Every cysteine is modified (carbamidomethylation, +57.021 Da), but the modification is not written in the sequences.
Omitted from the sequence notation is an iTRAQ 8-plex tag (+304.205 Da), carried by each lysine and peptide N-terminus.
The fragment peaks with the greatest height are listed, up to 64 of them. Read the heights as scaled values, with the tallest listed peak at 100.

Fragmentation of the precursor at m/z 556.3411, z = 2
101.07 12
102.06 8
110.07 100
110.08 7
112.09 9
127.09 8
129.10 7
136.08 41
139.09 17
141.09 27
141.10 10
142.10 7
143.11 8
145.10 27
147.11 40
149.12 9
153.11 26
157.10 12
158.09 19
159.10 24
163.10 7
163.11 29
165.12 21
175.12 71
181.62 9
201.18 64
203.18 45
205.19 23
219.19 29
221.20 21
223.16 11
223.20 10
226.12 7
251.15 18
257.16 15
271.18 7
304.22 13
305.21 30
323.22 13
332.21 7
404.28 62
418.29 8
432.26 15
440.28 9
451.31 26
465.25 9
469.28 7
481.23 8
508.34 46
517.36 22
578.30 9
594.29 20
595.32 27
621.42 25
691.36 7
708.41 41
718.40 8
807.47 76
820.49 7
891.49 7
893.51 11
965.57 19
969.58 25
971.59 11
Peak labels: {"175.12": "y1+ +R", "432.26": "y4+ +GTV", "595.32": "y5+ +Y", "708.41": "y6+ +L", "404.28": "b1+ +V", "517.36": "b2+ +L", "158.09": "y1-NH3+", "257.16": "y2-NH3+", "578.30": "y5-NH3+", "820.49": "b5-H2O+", "112.09": "Imm-R-NH3", "136.08": "Imm-Y"}
Proposed peptide: VLYGTVR (60%) or VIYGTVR (30%)
Observed mass: 1110.668 Da

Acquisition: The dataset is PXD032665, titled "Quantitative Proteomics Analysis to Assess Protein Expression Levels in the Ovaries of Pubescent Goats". Source species: Capra hircus. Recorded for this sample: strain: Anhui white goat; material: ovary; itraq mix: prepubertal and pubertal ovaries. Cleaved with trypsin. The data come from Q Exactive HF.